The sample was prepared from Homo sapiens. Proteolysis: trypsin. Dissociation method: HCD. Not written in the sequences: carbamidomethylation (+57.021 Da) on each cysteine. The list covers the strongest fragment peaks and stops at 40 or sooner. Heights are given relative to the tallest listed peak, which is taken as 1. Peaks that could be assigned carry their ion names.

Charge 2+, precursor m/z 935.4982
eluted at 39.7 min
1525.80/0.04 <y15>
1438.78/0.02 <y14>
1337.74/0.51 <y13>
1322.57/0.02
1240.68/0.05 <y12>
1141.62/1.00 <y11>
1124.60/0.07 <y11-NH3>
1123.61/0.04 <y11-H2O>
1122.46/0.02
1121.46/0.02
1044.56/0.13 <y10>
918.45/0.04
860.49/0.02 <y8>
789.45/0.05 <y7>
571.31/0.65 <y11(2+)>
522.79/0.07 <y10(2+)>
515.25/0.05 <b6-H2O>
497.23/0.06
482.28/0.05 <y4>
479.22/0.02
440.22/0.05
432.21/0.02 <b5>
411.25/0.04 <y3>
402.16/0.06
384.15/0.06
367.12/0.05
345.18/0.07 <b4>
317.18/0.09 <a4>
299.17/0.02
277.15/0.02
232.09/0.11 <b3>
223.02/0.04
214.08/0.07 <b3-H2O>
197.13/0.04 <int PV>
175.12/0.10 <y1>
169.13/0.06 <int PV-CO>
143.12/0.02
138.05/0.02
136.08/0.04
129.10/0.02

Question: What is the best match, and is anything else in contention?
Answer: SSGLSTPVPPSAGHLAHVR (prob. 99%)

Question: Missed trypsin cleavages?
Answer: Zero.

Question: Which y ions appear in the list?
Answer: y1, y3, y4, y7, y8, y10, y11, y12, y13, y14 and y15.